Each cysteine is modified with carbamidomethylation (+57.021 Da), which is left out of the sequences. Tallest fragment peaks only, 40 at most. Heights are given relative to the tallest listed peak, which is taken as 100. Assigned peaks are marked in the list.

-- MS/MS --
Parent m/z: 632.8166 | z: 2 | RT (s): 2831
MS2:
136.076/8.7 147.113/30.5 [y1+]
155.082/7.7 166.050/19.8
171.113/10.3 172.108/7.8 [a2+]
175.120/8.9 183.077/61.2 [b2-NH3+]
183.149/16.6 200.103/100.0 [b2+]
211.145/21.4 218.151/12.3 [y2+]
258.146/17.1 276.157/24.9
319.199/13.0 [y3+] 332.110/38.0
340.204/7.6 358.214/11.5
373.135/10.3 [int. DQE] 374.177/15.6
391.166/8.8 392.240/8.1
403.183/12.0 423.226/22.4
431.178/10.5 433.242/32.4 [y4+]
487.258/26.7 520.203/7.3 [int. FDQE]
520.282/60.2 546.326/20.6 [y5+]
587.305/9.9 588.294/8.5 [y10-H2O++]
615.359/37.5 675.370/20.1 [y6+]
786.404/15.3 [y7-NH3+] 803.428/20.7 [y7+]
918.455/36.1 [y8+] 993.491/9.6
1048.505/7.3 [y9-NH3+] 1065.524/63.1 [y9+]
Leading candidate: AQFDQEINTAK
Estimated confidence: probable, 90%
Precursor mass error: +7.2 ppm | Neutral mass: 1263.619 Da

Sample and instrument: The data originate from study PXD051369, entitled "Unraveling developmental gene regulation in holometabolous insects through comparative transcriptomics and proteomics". Sample origin: Bombyx mori. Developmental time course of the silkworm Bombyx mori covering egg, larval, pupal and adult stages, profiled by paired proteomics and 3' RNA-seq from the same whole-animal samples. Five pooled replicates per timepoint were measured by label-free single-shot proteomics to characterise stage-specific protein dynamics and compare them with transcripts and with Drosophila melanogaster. Digestion protease: trypsin. Peptides were fragmented with HCD and the spectra were recorded on Orbitrap Exploris 480.